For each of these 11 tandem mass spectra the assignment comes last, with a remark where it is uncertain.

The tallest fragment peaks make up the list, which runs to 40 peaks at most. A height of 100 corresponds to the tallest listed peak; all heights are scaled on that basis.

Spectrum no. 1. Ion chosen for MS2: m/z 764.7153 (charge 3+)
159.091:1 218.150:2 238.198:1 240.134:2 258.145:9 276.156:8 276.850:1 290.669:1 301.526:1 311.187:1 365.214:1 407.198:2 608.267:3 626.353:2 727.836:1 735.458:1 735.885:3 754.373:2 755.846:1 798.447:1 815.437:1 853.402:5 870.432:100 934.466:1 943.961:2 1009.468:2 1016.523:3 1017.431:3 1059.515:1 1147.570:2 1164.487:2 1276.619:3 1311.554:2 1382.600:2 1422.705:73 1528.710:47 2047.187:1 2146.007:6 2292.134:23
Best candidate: RVQLEEDPGRLVYEGGSMEK (confidence 0.90)
Fragment matches: {"b7": 870.432, "y13": 1422.705, "precursor": 2292.134, "y2-H2O": 258.145, "y2": 276.156, "b19": 2146.007, "b7-NH3": 853.402, "y6": 608.267, "y3": 407.198, "b5": 626.353, "b17-H2O 2+": 934.466, "y19-H2O 2+": 1059.515}

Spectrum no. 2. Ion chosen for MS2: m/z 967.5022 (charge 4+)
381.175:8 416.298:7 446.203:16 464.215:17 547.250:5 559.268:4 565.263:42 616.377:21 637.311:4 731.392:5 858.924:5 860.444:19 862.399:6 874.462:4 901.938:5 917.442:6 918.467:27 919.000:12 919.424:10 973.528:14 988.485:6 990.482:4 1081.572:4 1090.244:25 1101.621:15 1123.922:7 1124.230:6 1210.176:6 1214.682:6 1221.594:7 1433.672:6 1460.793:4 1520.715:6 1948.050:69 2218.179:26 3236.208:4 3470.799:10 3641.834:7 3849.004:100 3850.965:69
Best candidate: QPATTTPPRPEDSASLGNVLSSSLDMLKIEDAEIRK (confidence 0.90)
Fragment matches: {"y17": 1948.050, "y20": 2218.179, "y5": 616.377, "y7": 860.444, "y9": 1101.621, "y8": 973.528, "b4-NH3": 381.175, "y3": 416.298, "y34": 3641.834, "b18-H2O 2+": 901.938, "y6": 731.392, "y12": 1460.793, "b12-H2O 2+": 637.311, "y15 2+": 874.462}

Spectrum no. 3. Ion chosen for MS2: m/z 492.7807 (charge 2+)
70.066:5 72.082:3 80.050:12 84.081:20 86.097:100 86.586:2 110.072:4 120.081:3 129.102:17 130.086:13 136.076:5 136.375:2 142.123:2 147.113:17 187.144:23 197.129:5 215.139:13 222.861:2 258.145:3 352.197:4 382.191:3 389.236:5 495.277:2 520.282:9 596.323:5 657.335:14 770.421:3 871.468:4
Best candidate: ITLHMLEK (confidence 0.99)
Fragment matches: {"immonium L/I": 86.097, "a2": 187.144, "immonium K-NH3": 84.081, "y1-H2O": 129.102, "y1": 147.113, "y5": 657.335, "y1-NH3": 130.086, "b2": 215.139, "y4": 520.282, "b2-H2O": 197.129, "b5": 596.323, "y3": 389.236, "y7": 871.468, "immonium H": 110.072, "int. TLH": 352.197, "y6": 770.421, "int. LHM": 382.191, "y2-H2O": 258.145, "int. LHML": 495.277}

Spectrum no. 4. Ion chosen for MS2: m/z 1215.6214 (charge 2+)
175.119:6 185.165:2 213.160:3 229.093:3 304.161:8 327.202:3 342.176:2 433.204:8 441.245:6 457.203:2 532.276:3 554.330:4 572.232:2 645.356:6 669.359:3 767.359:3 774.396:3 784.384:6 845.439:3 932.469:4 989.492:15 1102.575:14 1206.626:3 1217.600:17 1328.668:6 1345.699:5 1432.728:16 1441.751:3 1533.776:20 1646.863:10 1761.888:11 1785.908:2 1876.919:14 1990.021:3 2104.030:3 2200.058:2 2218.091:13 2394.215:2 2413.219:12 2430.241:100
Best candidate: IVNNLDDLTSKDLGSAELVEER (confidence 0.99)
Fragment matches: {"precursor": 2430.241, "y14": 1533.776, "y11": 1217.600, "y13": 1432.728, "y9": 989.492, "y17": 1876.919, "y10": 1102.575, "y20": 2218.091, "y16": 1761.888, "y15": 1646.863, "y2": 304.161, "y3": 433.204, "b4": 441.245, "y5": 645.356, "b12": 1328.668, "b7": 784.384, "y1": 175.119, "y12": 1345.699, "b5": 554.330, "y8": 932.469, "b7-NH3": 767.359, "int. NN": 229.093, "y4": 532.276, "y19": 2104.030, "b2": 213.160, "precursor-H2O 2+": 1206.626, "b3": 327.202, "b6": 669.359, "b13": 1441.751, "y7": 845.439, "y6": 774.396, "a2": 185.165, "int. NNL": 342.176, "y20-H2O": 2200.058, "int. NNLD": 457.203}

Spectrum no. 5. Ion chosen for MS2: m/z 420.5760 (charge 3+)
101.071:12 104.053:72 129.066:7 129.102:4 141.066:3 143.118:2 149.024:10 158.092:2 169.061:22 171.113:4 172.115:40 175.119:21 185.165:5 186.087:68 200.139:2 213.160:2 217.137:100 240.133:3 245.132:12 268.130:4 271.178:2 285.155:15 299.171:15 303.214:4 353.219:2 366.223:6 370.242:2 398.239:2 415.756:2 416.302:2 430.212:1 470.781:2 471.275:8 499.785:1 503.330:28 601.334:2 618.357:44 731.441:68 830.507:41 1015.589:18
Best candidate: MLGQVLDSLKR (confidence 0.99)
Fragment matches: {"a2": 217.137, "immonium M": 104.053, "y6": 731.441, "int. GQ": 186.087, "y5": 618.357, "y7": 830.507, "y4": 503.330, "y1": 175.119, "y9": 1015.589, "int. GQV": 285.155, "int. LGQ": 299.171, "b2": 245.132, "immonium Q": 101.071, "y8-NH3 2+": 471.275, "y6 2+": 366.223, "int. VL-CO": 185.165, "int. LG": 171.113, "y2": 303.214, "y7 2+": 415.756, "int. LGQV": 398.239, "y3": 416.302, "int. VL": 213.160, "y3-NH3 2+": 200.139, "int. LG-CO": 143.118, "y1-NH3": 158.092, "y8-H2O 2+": 470.781, "y5-NH3": 601.334, "b4": 430.212, "y9-NH3 2+": 499.785}

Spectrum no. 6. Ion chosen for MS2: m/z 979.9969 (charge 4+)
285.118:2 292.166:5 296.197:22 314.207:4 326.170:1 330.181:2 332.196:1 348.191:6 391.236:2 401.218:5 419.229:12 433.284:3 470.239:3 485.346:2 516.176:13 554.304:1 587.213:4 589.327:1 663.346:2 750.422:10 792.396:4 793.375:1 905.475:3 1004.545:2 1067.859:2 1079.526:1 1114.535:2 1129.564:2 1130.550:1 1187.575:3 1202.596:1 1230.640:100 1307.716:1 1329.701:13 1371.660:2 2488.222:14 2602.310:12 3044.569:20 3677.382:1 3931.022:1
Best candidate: ISLFASVEQQNVISC[+57.0215]HDAPSIYKVPEVIESQGMLK (confidence 0.90)
Fragment matches: {"y11": 1230.640, "b3-H2O": 296.197, "y22": 2488.222, "y12": 1329.701, "int. SLFA": 419.229, "int. SLF": 348.191, "int. YK": 292.166, "b3": 314.207, "y7": 792.396, "y8": 905.475, "y9": 1004.545, "y3": 391.236, "y6": 663.346, "int. SLF-H2O": 330.181, "int. VPE": 326.170, "int. LFA": 332.196}

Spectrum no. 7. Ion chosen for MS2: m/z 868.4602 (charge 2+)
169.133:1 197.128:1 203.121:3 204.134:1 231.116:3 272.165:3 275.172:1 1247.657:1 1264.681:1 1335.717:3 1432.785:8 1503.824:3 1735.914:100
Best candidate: SAIEASAAELAFFRPR (confidence 0.60)
Fragment matches: {"precursor": 1735.914, "b3": 272.165, "y12": 1335.717, "y11-NH3": 1247.657, "y11": 1264.681}

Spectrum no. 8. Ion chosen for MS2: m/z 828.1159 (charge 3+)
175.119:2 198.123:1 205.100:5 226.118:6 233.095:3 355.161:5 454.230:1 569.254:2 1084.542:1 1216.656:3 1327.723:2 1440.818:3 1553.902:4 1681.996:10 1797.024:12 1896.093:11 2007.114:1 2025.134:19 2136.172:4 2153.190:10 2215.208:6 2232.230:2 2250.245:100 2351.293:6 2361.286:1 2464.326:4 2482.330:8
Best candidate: MTPQEVDKIILIGGPTRMPMVR (confidence 0.99)
Fragment matches: {"y20": 2250.245, "y18": 2025.134, "y16": 1797.024, "y17": 1896.093, "y15": 1681.996, "y19": 2153.190, "precursor": 2482.330, "y21": 2351.293, "int. PQ": 226.118, "a2": 205.100, "int. PQE": 355.161, "y14": 1553.902, "y19-NH3": 2136.172, "y13": 1440.818, "b2": 233.095, "y1": 175.119, "y20-H2O": 2232.230, "int. PQEVD": 569.254, "y12": 1327.723, "int. PQEV": 454.230, "int. PQ-CO": 198.123, "y18-H2O": 2007.114, "y10-NH3": 1084.542}

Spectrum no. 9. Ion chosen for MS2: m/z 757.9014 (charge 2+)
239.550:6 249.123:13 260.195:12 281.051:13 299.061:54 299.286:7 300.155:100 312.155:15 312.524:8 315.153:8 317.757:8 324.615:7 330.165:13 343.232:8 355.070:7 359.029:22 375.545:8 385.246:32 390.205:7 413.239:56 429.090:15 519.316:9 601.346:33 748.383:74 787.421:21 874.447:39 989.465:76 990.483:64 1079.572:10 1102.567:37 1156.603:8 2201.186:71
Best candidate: LADLIDSWGGQAIR (confidence 0.90)
Fragment matches: {"b3": 300.155, "y9": 989.465, "b4": 413.239, "y8": 874.447, "y10": 1102.567, "y6": 601.346, "a4": 385.246, "y7": 787.421}

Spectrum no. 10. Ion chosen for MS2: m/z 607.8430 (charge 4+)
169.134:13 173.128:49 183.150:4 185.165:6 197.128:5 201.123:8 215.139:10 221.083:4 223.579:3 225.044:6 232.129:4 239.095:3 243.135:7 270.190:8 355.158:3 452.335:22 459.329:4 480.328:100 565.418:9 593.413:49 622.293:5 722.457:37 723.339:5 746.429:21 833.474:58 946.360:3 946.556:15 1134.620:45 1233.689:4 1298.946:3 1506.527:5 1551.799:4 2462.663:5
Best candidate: RLPILETDGSLVGMISATDIAKK (confidence 0.90)
Fragment matches: {"b4": 480.328, "y8": 833.474, "int. SL-CO": 173.128, "b5": 593.413, "y11": 1134.620, "b6": 722.457, "a4": 452.335, "y9": 946.556, "int. LE-CO": 215.139, "a5": 565.418, "b2": 270.190, "int. SL": 201.123, "int. LE": 243.135, "y12": 1233.689, "y4": 459.329}

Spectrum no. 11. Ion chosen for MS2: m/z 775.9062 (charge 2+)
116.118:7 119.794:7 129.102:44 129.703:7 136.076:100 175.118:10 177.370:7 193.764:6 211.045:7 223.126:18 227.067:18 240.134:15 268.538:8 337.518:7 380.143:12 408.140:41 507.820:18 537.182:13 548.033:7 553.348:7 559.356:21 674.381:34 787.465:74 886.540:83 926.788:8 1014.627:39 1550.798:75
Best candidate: [+42.0106]-SDYEKVIDTILGR (confidence 0.99)
Fragment matches: {"immonium Y": 136.076, "y8": 886.540, "precursor": 1550.798, "y7": 787.465, "b3": 408.140, "y9": 1014.627, "y6": 674.381, "y5": 559.356, "b2-H2O": 227.067, "y9 2+": 507.820, "b4": 537.182, "a3": 380.143, "y1": 175.118}

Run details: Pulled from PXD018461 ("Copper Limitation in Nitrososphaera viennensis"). In terms of species, the sample is from Nitrososphaera viennensis EN76. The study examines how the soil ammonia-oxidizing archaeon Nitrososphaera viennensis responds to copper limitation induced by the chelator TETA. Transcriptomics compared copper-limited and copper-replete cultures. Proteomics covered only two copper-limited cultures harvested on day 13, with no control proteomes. The protein sample was treated with trypsin for digestion. The peptides were measured on Q Exactive Plus. Note that fragments of known charge are reported as if singly charged.